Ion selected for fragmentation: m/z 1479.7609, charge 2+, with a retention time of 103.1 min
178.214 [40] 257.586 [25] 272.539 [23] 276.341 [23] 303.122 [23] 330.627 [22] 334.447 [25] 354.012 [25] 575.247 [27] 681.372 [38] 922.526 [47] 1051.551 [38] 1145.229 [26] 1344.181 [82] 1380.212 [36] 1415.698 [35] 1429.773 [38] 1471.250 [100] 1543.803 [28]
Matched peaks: {"681.372": "y5", "922.526": "y8", "1051.551": "y9", "1429.773": "y12", "1543.803": "y13", "1344.181": "y23^2", "1415.698": "b13", "1471.250": "p-NH3^2", "575.247": "internal PYAQD"}
Potential peptides:
1. SLAPYAQDAQEKLNHQLEGLAFQMKK	low, 60%

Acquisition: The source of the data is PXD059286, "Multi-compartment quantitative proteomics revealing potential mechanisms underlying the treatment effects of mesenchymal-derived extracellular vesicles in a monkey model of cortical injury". Sample organism: Macaca mulatta. Conditions of this sample: material: depleted plasma; health: cortical injury of primary motor cortex; time: 14 days after injury (before second infusion). Digestion: trypsin. Acquired on Orbitrap Fusion Lumos with HCD.